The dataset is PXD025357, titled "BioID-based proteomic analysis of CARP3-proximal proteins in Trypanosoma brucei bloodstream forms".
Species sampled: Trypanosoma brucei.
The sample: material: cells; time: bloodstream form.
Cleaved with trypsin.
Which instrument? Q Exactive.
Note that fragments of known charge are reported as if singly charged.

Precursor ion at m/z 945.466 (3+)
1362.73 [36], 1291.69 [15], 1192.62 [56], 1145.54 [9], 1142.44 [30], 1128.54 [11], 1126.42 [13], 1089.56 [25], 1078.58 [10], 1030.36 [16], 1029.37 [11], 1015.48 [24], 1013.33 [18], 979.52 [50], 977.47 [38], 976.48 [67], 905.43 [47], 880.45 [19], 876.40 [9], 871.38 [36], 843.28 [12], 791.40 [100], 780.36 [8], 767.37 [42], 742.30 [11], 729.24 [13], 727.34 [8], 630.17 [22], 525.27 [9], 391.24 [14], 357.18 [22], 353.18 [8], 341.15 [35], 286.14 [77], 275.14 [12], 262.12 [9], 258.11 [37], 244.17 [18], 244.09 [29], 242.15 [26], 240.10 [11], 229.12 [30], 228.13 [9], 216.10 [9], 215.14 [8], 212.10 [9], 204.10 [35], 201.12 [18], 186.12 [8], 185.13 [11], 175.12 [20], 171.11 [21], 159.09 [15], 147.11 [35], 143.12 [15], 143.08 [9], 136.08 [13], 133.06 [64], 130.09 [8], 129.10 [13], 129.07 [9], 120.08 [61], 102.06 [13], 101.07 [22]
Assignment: NEGSASLQVELFNVEQLANPEEAFAK, probability 0.90
PTMs: none | Formula: C124H192N32O44 | Share of listed intensity explained: 35% | Backbone bonds with an ion: 8 of 25 | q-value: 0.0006 | Species: Trypanosoma brucei | Observed mass: 2833.376 Da | Residues the ladder does not order: N1-E2, G3-E10, F12-Q16, P20-A25
Peak labels: 101.07 (Q immonium) | 102.06 (E immonium) | 120.08 (F immonium) | 129.10 (y1-H2O+) | 130.09 (y1-NH3+) | 147.11 (y1+) | 201.12 (y2-NH3+) | 216.10 (a2+) | 244.09 (b2+) | 341.15 (internal NPE) | 357.18 (internal QVE) | 791.40 (y7+) | 905.43 (y8+) | 976.48 (y9+) | 1015.48 (b10+) | 1089.56 (y10+) | 1128.54 (b11+)